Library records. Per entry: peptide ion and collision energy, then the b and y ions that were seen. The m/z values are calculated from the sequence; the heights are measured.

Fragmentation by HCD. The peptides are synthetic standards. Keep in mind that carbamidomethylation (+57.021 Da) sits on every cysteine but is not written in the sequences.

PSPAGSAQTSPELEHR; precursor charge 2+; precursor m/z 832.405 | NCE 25
175.119	33	y1
312.178	66	y2
353.182	45	b4
441.220	39	y3
497.235	13	b6
554.305	16	y4
568.273	16	b7
656.318	36	y12(2+)
696.331	40	b8
740.363	999	y14(2+)
780.400	105	y6
783.879	139	y15(2+)
797.379	18	b9
867.432	67	y7
884.411	44	b10
968.480	78	y8
1096.538	74	y9
1167.575	45	y10
1254.607	34	y11
1311.629	76	y12
1352.633	39	b14
1382.666	17	y13
1479.719	11	y14
1489.692	34	b15

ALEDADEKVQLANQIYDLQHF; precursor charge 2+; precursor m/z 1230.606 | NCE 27
303.145	856	y2
544.288	483	y4
659.315	435	y5
744.305	152	b7
822.378	194	y6
872.400	196	b8
923.478	175	y15(2+)
935.462	173	y7
971.468	741	b9
1016.510	454	y17(2+)
1074.024	216	y18(2+)
1099.527	627	b10
1148.066	641	b20(2+)
1177.564	200	y9
1212.611	999	b11
1248.601	614	y10
1283.648	229	b12
1361.685	241	y11
1489.743	157	y12

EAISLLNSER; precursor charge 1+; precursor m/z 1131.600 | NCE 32
175.119	999	y1
201.087	124	b2
304.162	100	y2
314.171	121	b3
391.194	125	y3
401.203	366	b4
505.237	123	y4
514.287	337	b5
618.321	83	y5
627.371	136	b6
731.405	71	y6
818.437	105	y7
1002.558	443	y9

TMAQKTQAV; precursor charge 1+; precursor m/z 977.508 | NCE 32
233.095	955	b2
304.133	582	b3
432.191	679	b4
546.325	703	y5
560.286	538	b5
661.334	999	b6
674.383	237	y6
789.392	437	b7
860.429	615	b8

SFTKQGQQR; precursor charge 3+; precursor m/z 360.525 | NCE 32
175.119	999	y1
235.108	83	b2
303.178	160	y2
372.709	126	y6(2+)
423.233	63	y7(2+)
431.236	78	y3
488.258	582	y4
616.316	974	y5
744.411	92	y6

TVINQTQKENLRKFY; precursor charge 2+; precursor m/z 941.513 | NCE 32
182.081	19	y1
201.123	999	b2
314.207	230	b3
329.150	48	y2
428.250	137	b4
457.245	207	y3
549.309	14	y8(2+)
556.309	126	b5
613.338	273	y9(2+)
613.346	273	y4
657.357	53	b6
663.862	112	y10(2+)
713.394	57	b12(2+)
726.430	127	y5
727.891	141	y11(2+)
777.442	220	b13(2+)
784.913	714	y12(2+)
785.415	299	b7
840.473	381	y6
841.455	956	y13(2+)
850.976	210	b14(2+)
890.989	86	y14(2+)
913.510	33	b8
969.515	448	y7
1042.553	69	b9
1097.610	437	y8
1156.596	34	b10
1225.669	406	y9
1269.680	26	b11
1326.716	610	y10
1425.781	32	b12
1454.775	180	y11
1568.818	330	y12
1681.902	96	y13

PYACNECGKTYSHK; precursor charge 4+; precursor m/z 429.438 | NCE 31
147.113	439	y1
186.106	33	y3(2+)
261.123	970	b2
267.637	42	y4(2+)
274.149	26	y7(3+)
284.172	292	y2
318.161	122	y5(2+)
332.160	999	b3
371.204	511	y3
382.208	31	y6(2+)
410.719	507	y7(2+)
490.735	937	y8(2+)
492.191	454	b4
534.267	312	y4
539.898	39	y13(3+)
555.256	184	y9(2+)
606.234	194	b5
612.277	87	y10(2+)
635.315	782	y5
735.277	149	b6
763.410	49	y6
820.431	190	y7
952.329	32	b8
980.462	25	y8